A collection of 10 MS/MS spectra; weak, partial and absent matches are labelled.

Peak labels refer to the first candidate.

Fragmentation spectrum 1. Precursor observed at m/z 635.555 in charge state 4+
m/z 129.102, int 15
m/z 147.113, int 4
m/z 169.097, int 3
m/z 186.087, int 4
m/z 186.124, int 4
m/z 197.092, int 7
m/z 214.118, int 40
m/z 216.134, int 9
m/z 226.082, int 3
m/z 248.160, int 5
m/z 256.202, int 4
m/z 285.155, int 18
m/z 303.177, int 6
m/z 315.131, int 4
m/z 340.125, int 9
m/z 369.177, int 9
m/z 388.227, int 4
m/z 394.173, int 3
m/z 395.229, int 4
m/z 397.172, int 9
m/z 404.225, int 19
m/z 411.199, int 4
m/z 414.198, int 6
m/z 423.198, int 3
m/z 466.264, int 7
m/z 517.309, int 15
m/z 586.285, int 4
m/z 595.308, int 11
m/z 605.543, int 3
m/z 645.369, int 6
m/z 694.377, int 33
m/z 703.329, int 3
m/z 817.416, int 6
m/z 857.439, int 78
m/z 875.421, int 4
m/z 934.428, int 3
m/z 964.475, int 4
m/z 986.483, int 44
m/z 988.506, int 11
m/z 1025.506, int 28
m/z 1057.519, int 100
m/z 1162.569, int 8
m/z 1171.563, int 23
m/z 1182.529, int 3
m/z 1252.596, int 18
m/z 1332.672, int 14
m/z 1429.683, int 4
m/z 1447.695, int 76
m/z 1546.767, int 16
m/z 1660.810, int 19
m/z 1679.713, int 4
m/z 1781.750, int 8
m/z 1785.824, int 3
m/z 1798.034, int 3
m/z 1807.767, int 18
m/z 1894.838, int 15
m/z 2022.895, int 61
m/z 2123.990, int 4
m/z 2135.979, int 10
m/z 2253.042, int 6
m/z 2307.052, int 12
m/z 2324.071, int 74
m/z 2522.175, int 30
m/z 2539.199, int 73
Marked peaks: 303.18 y3 +AGR; 404.23 y4 +T; 517.31 y5 +I; 645.37 y6 +Q; 2123.99 y18; 2253.04 y19 +E; 2324.07 y20 +A; 216.13 b2 +SK; 703.33 b7; 1781.75 b15; 1894.84 b16 +L; 2022.90 b17 +Q; 2135.98 b18 +I; 2307.05 y20-NH3; 2539.20 precursor
Best hit: SKAEAESLYQSKYEELQITAGR and a calcium ion in place of two protons (+37.947 Da), position not fixed by the fragments - tentative
Measured neutral mass: 2538.191 Da

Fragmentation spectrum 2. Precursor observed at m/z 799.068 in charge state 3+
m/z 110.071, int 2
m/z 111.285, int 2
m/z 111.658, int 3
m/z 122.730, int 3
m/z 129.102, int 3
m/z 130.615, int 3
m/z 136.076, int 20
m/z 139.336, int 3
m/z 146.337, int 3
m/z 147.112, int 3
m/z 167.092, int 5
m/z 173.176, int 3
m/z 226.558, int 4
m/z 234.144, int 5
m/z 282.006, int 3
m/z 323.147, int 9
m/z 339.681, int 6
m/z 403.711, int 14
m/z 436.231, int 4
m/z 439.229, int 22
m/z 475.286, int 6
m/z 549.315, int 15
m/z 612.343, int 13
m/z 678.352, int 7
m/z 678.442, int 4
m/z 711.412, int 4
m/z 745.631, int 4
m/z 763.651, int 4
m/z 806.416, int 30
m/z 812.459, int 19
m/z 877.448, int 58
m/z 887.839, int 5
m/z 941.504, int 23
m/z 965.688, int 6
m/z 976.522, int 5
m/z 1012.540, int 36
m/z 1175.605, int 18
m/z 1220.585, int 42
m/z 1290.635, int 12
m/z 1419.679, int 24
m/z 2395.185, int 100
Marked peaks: 147.11 y1 +K; 234.14 y2 +S; 475.29 y4 +QL; 612.34 y5 +H; 711.41 y6 +V; 812.46 y7 +T; 941.50 y8 +E; 1012.54 y9 +A; 1175.61 y10 +Y; 1290.64 y11 +D; 1419.68 y12 +E; 323.15 b2 +[Carbamidomethyl]-HQ; 436.23 b3 +I; 549.32 b4 +L; 678.35 b5 +E; 339.68 b5++; 806.42 b6 +Q; 403.71 b6++; 877.45 b7 +A; 439.23 b7++; 976.52 b8 +V; 1220.59 b10 +ED; 129.10 y1-H2O; 167.09 a1; 2395.19 precursor; 110.07 immonium H; 136.08 immonium Y
Best hit: [Carbamidomethyl]-HQILEQAVEDYAETVHQLSK - tentative; alternatively H[Carbamidomethyl]QILEQAVEDYAETVHQLSK - speculative
Positional isomers that this scan does not fully resolve.
Measured neutral mass: 2394.182 Da

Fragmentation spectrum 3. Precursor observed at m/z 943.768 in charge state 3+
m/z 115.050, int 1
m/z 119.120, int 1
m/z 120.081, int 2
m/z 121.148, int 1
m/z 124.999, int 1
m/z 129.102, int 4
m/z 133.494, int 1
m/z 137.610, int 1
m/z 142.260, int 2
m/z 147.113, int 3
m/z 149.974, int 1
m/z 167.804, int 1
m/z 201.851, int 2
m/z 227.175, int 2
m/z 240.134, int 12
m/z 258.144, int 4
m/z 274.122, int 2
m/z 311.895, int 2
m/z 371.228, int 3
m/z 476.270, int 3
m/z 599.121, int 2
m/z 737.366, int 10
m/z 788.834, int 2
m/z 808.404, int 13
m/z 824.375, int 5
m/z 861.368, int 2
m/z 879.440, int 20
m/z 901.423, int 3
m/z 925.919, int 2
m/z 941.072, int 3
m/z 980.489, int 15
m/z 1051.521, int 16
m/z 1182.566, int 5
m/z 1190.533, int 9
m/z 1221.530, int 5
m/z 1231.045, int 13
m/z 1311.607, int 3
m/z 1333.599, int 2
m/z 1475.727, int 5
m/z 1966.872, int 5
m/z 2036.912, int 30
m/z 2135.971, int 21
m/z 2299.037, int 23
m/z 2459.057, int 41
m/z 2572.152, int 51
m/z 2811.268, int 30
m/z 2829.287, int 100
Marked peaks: 147.11 y1 +K; 476.27 y4 +SLE; 737.37 y7 +SSS; 808.40 y8 +A; 879.44 y9 +A; 980.49 y10 +T; 1051.52 y11 +A; 1182.57 y12 +M; 1311.61 y13 +E; 2036.91 y19; 2135.97 y20 +V; 2299.04 y21 +Y; 2459.06 y22 +C[Carbamidomethyl]; 2572.15 y23 +L; 258.14 b2 +EK; 371.23 b3 +L; 824.38 b13++; 129.10 y1-H2O; 1221.53 y22-NH3++; 240.13 b2-H2O; 2829.29 precursor; 274.12 int LC[Carbamidomethyl]; 120.08 immonium F
Best hit: EKLC[Carbamidomethyl]YVALDFEQEMATAASSSSLEK with a sodium ion in place of a proton (+21.982 Da); the site is not settled - good
Measured neutral mass: 2828.282 Da

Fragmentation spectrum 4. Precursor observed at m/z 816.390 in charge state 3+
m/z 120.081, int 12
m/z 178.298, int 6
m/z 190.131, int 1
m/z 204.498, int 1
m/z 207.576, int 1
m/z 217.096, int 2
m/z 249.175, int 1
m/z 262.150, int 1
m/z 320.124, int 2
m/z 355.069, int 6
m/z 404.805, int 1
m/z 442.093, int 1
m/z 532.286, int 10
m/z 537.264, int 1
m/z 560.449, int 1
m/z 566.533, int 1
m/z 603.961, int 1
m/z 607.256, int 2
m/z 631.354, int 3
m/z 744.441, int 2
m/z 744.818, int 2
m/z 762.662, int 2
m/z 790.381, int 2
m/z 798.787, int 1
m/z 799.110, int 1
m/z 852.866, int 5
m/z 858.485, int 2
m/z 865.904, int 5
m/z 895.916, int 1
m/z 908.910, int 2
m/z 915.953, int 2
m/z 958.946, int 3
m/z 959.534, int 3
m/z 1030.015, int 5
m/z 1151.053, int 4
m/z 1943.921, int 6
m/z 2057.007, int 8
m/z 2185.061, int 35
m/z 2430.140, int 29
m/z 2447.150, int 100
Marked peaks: 532.29 y4; 631.35 y5 +V; 744.44 y6 +L; 858.49 y7 +N; 959.53 y8 +T; 865.90 y14++; 1943.92 y16 +NV; 2057.01 y17 +L; 2185.06 y19 +GA; 320.12 b3 +FDG; 2447.15 precursor; 120.08 immonium F
Best hit: FDGALNVDLTEFQTNLVPYPR plus a calcium ion in place of two protons (+37.947 Da), site not determined - good
Measured neutral mass: 2446.148 Da

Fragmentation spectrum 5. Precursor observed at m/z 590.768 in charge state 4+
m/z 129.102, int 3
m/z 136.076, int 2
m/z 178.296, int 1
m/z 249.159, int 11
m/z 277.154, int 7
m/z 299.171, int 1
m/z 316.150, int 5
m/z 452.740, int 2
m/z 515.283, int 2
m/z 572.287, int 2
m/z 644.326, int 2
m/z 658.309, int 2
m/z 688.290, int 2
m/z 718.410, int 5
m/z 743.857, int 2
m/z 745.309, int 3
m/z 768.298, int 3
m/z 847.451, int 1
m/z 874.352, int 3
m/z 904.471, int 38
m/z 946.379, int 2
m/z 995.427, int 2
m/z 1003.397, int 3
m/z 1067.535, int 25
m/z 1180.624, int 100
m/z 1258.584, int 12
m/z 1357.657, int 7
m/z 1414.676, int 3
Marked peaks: none
Best hit: no reliable match
Measured neutral mass: 2359.043 Da

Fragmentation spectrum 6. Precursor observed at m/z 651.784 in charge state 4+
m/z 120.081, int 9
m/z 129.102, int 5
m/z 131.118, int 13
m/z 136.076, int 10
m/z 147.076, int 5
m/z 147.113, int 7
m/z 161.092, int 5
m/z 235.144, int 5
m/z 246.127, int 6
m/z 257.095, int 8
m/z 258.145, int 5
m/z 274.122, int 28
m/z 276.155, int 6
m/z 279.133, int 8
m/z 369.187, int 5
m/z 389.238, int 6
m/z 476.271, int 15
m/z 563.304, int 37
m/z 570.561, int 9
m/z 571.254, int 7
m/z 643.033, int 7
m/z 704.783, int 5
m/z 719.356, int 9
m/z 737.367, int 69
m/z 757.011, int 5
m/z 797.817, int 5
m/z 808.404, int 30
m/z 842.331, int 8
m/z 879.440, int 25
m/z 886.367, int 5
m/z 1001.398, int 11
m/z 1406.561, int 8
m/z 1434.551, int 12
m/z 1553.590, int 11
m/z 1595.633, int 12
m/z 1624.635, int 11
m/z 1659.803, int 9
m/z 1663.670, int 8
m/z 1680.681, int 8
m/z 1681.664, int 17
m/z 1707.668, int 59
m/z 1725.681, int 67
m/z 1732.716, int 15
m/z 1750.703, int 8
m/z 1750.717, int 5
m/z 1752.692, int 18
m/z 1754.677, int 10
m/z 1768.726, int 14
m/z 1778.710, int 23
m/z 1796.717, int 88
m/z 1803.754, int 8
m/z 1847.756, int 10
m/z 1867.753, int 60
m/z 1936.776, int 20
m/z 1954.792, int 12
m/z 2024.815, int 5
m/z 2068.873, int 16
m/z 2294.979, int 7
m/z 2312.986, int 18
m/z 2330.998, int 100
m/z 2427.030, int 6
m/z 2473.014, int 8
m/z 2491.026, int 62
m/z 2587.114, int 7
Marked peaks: 147.11 y1 +K; 276.16 y2 +E; 389.24 y3 +L; 476.27 y4 +S; 563.30 y5 +S; 737.37 y7 +SS; 369.19 y7++; 808.40 y8 +A; 879.44 y9 +A; 2068.87 y19; 2331.00 y21 +YV; 2491.03 y22 +C[Carbamidomethyl]; 274.12 b2 +LC[Carbamidomethyl]; 1406.56 b11; 1553.59 b12 +M[Oxidation]; 1624.64 b13 +A; 1725.68 b14 +T; 1796.72 b15 +A; 1867.75 b16 +A; 1954.79 b17 +S; 129.10 y1-H2O; 258.15 y2-H2O; 719.36 y7-H2O; 1752.69 y16-NH3; 2312.99 y21-H2O; 2427.03 y22-CH4SO; 2473.01 y22-H2O; 1707.67 b14-H2O; 1732.72 b15-CH4SO; 1778.71 b15-H2O; 1803.75 b16-CH4SO; 1936.78 b17-H2O; 246.13 a2; 1768.73 a15; 120.08 immonium F; 136.08 immonium Y
Best hit: LC[Carbamidomethyl]YVALDFEQEM[Oxidation]ATAASSSSLEK plus a calcium ion in place of two protons (+37.947 Da), site not determined - good
Measured neutral mass: 2603.107 Da

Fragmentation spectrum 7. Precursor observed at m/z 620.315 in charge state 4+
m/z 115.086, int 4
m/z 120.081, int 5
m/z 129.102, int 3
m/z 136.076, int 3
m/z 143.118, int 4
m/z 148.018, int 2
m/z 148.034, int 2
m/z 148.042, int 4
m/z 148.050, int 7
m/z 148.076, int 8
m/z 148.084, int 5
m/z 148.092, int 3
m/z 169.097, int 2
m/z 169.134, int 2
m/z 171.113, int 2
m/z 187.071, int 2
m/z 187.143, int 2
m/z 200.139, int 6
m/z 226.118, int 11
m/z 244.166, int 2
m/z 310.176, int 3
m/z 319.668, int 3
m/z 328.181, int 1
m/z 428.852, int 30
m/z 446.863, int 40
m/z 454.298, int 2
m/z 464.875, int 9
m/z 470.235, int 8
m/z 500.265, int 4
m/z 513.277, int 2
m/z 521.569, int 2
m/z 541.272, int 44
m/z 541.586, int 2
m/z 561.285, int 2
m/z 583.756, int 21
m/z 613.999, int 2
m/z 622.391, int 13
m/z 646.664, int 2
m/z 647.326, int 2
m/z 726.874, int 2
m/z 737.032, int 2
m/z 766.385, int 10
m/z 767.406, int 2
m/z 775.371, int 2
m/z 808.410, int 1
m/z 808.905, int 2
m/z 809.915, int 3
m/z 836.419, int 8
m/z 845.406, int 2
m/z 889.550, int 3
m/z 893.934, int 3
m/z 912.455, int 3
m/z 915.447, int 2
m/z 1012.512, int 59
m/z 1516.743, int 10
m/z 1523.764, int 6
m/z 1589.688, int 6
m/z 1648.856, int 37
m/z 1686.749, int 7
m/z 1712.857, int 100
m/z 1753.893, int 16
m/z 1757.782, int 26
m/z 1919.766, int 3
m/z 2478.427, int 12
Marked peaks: 244.17 y2 +PK; 454.30 y4 +PL; 622.39 y6 +PA; 889.55 y9 +PAV; 1516.74 y14; 808.41 y15++ +V; 1712.86 y16 +P; 470.24 b4; 541.27 b5 +A; 319.67 b6++ +P; 766.39 b7 +Q; 647.33 b12++; 1589.69 b14 +E[Cation:Ca]E; 1686.75 b15 +P; 1757.78 b16 +A; 129.10 y1-H2O; 1648.86 y16-CH4SO; 912.46 y17-NH3++; 513.28 a5; 143.12 int AV-CO; 169.10 int AP; 171.11 int AV; 226.12 int PQ; 808.91 y15++ iso1
Best hit: RSPEAPQPVIAM[Oxidation]EEPAVPAPLPK with a calcium ion in place of two protons (+37.947 Da) (unlocalised) - good
Measured neutral mass: 2477.231 Da

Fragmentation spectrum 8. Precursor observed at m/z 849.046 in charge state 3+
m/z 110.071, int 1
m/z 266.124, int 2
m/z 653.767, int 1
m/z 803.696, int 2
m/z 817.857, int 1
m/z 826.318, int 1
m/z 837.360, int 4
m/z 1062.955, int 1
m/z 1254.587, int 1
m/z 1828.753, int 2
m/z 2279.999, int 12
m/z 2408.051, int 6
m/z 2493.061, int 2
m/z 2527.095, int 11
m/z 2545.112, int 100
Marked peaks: 2280.00 y21; 2408.05 y22 +Q; 266.12 b2 +HQ; 653.77 b12++; 2545.11 precursor; 110.07 immonium H
Best hit: HQGVMVGMGQKDSYVGDEAQSKR and a calcium ion in place of two protons (+37.947 Da), position not fixed by the fragments - tentative
Measured neutral mass: 2544.116 Da

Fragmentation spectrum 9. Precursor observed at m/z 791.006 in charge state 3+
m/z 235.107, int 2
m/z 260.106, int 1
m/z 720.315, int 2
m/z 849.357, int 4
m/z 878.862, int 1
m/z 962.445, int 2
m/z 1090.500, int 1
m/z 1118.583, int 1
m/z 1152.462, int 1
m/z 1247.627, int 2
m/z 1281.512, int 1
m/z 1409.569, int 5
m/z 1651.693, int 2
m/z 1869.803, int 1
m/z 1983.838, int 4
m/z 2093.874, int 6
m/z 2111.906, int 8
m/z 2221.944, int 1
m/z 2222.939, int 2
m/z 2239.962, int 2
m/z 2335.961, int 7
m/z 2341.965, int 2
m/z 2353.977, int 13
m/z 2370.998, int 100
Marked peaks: 720.32 y6; 849.36 y7 +E; 962.45 y8 +L; 1090.50 y9 +Q; 878.86 y14++; 1869.80 y15 +I; 1983.84 y16 +N; 2111.91 y17 +Q; 2239.96 y18 +Q; 260.11 b2 +MQ; 1152.46 b9; 1281.51 b10 +E; 1409.57 b11 +Q; 1651.69 b13 +LE; 2093.87 y17-H2O; 2221.94 y18-H2O; 2222.94 y18-NH3; 2371.00 precursor
Best hit: MQQNIQELEEQLEEEESAR plus a calcium ion in place of two protons (+37.947 Da), site not determined - good
Measured neutral mass: 2369.996 Da

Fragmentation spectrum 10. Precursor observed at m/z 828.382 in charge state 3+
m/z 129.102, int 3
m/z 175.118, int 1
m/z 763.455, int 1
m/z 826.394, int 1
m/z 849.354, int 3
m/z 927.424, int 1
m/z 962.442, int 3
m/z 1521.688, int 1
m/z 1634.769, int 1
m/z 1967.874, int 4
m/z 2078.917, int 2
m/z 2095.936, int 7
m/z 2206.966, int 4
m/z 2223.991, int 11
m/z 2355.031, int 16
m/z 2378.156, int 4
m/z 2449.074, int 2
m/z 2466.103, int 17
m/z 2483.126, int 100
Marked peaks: 175.12 y1 +R; 849.35 y7; 962.44 y8 +L; 927.42 y15++; 1967.87 y16 +N; 2095.94 y17 +Q; 2223.99 y18 +Q; 2355.03 y19 +M; 1521.69 b12; 1634.77 b13 +L; 2078.92 y17-NH3; 2206.97 y18-NH3; 2483.13 precursor
Best hit: KMQQNIQELEEQLEEEESAR + a sodium ion in place of a proton (+21.982 Da) (site open) - tentative
Measured neutral mass: 2482.124 Da

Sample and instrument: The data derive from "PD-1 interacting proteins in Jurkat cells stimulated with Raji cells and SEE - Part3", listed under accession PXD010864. The analysed material came from Homo sapiens. Digestion: trypsin. The instrument was Orbitrap Fusion Lumos. Fragment m/z values are singly charged equivalents where a charge could be assigned, and as recorded otherwise.